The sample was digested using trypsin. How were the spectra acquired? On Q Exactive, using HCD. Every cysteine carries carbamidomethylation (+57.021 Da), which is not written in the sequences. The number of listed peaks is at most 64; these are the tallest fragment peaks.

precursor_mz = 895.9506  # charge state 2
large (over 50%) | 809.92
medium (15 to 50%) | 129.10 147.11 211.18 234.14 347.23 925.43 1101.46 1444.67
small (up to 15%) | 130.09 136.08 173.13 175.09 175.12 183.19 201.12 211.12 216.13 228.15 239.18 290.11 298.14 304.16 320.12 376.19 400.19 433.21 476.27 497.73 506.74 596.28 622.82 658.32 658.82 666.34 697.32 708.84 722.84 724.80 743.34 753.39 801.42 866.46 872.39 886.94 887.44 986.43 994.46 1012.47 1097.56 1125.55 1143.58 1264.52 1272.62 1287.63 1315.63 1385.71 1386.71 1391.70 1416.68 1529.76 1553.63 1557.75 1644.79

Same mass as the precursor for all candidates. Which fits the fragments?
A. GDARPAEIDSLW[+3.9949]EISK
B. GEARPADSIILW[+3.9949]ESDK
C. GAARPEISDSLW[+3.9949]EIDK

The answer is A. The b and y ion matches total 20 for A, 4 for B and 7 for C.

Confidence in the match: fairly high
Interpreted peaks:
| m/z | ion |
|---|---|
| 129.10 | y1-H2O |
| 130.09 | y1-NH3 |
| 147.11 | y1 |
| 173.13 | int SL-CO |
| 201.12 | int SL |
| 216.13 | y2-H2O |
| 228.15 | int AR |
| 234.14 | y2 |
| 298.14 | int PAE |
| 304.16 | int LW[+3.9949] |
| 320.12 | int W[+3.9949]E |
| 347.23 | y3 |
| 400.19 | b4 |
| 433.21 | int LW[+3.9949]E |
| 476.27 | y4 |
| 497.73 | b10-H2O²⁺ |
| 506.74 | b10²⁺ |
| 658.32 | b12²⁺ |
| 658.82 | b12²⁺ isotope |
| 666.34 | y5 |
| 697.32 | b7 |
| 722.84 | b13²⁺ |
| 809.92 | y14²⁺ |
| 866.46 | y7 |
| 886.94 | p-H2O²⁺ |
| 887.44 | p-NH3²⁺ |
| 925.43 | b9 |
| 994.46 | b10-H2O |
| 1012.47 | b10 |
| 1097.56 | a11 |
| 1125.55 | b11 |
| 1287.63 | a12 |
| 1315.63 | b12 |
| 1391.70 | y12 |
| 1416.68 | a13 |
| 1444.67 | b13 |
| 1529.76 | a14 |
| 1557.75 | b14 |
| 1644.79 | b15 |